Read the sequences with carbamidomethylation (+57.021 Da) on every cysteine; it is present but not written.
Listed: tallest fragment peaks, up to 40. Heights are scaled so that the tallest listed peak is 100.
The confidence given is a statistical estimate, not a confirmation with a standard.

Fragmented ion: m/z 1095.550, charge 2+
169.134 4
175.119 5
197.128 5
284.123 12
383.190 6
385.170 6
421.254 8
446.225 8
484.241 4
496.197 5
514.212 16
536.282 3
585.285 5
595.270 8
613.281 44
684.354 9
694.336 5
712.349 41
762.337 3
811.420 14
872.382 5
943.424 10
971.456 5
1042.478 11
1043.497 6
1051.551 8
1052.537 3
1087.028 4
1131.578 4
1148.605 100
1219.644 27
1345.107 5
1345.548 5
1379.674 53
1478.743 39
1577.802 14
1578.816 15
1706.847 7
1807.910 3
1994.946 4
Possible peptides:
- VPADTEVVCAPPAAYIDFVR	0.99
Elemental formula: C99H152N24O30S
Monoisotopic mass: 2189.0827 Da
Cleavages seen: 12 of 19
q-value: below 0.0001
Observed mass: 2189.085 Da
Order not fixed by the main ion series: V1-P2, A3-D4, P12-I16, F18-V19
Peak labels: a2 at 169.13 | y1 at 175.12 | b2 at 197.13 | int(PAD) at 284.12 | b4 at 383.19 | int(PADT) at 385.17 | y3 at 421.25 | b5 at 484.24 | int(PADTE) at 514.21 | y4 at 536.28 | a6 at 585.29 | b6-H2O at 595.27 | b6 at 613.28 | a7 at 684.35 | b7-H2O at 694.34 | b7 at 712.35 | b8 at 811.42 | b9 at 971.46 | b10 at 1042.48 | y9 at 1051.55 | precursor-NH3^2 at 1087.03 | y10-NH3 at 1131.58 | y10 at 1148.61 | y11 at 1219.64 | y12 at 1379.67 | y13 at 1478.74 | y14 at 1577.80 | y14 M+1 at 1578.82 | y15 at 1706.85 | y16 at 1807.91

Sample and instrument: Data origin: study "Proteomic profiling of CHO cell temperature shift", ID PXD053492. The sample analysed here came from Cricetulus griseus. For digestion, trypsin was used. Instrument: Orbitrap Eclipse, HCD.